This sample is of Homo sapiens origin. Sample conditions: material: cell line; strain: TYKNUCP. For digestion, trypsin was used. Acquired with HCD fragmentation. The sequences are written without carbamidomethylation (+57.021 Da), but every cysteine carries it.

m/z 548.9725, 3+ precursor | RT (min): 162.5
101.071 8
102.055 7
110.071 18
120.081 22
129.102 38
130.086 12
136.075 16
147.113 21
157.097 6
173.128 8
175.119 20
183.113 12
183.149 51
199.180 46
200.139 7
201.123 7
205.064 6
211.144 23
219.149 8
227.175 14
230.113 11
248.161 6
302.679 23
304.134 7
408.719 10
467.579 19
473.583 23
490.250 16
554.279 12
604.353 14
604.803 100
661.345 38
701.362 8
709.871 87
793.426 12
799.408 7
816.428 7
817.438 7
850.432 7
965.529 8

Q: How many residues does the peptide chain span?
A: 14 residues in total.

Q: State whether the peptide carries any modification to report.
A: No, nothing to report.

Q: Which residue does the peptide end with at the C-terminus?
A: Residue: arginine (R).

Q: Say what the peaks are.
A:
m/z 175.119: y1 +R
m/z 604.353: y5
m/z 302.679: y5++
m/z 816.428: y7 +PD
m/z 408.719: y7++
m/z 490.250: y8++ +Y
m/z 554.279: y9++ +Q
m/z 604.803: y10++ +T
m/z 661.345: y11++ +L
m/z 709.871: y12++ +P
m/z 473.583: y12+++
m/z 227.175: b2 +LL
m/z 701.362: y6-H2O
m/z 799.408: y7-NH3
m/z 199.180: a2
m/z 183.149: int. LP-CO
m/z 211.144: int. LP
m/z 230.113: int. TQ
m/z 101.071: imm. Q
m/z 136.075: imm. Y
m/z 817.438: y7 iso1

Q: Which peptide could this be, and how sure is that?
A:
1. LLPLTQYPDSSVRR, probability 99%